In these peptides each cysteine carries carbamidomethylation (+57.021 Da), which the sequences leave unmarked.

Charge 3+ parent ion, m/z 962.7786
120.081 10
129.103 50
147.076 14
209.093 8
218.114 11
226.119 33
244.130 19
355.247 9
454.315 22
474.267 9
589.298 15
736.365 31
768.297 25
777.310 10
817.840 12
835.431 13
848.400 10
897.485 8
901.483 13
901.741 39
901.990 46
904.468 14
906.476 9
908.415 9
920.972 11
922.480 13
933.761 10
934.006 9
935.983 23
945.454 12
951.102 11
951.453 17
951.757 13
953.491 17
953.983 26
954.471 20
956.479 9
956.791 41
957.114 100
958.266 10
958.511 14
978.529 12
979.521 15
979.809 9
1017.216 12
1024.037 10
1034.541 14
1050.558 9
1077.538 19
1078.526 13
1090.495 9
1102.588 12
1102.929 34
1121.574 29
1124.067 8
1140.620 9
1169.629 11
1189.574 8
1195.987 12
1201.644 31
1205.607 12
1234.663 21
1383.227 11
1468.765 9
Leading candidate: QGQHQQEEEEEGGSVLSGFSKHFLAQ 0.90
PTMs: none
Molecular formula: C123H184N36O45
Cleavages seen: 6 of 25
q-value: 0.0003
Observed mass: 2885.314 Da
Termini: one end was not made by the enzyme
Order not fixed by the main ion series: Q1-S14, G18-L24
Labelled peaks:
y1	147.08
y2	218.11
y9	1034.54
y10	1121.57
y11	1234.66
b14++	777.31
b14-H2O++	768.30
b15-H2O++	817.84
precursor-NH3+++	957.11
int GSV-H2O	226.12
int GSV	244.13
imm. F	120.08

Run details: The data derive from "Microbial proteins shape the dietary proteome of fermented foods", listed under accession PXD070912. Recorded for this sample: material: tempeh; extract: SDS lysate, S-Trap tryptic peptides. Protein cleavage by trypsin. The peptide ions were fragmented by HCD; the mass spectrometer was Orbitrap Exploris 480.